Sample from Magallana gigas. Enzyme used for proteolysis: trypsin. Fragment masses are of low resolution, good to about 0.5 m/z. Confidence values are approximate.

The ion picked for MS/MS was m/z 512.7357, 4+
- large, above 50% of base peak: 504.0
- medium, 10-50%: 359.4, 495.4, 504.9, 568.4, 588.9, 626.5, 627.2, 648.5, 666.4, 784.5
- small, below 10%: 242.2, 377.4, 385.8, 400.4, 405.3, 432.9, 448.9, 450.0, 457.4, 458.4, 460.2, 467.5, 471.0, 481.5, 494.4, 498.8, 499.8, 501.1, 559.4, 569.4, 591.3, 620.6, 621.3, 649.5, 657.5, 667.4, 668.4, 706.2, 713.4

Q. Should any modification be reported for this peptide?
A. Yes, namely carbamidomethylation on C8.

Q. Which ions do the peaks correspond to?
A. 504.0 [y9(2+)] | 568.4 [y10(2+)] | 648.5 [y11(2+)] | 588.9 [y15(3+)] | 626.5 [y16(3+)] | 666.4 [b12(2+)] | 359.4 [y3 or y6(2+)]

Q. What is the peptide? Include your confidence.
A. GNLHTDDC[Carbamidomethyl]ESSDTKEIVK 0.99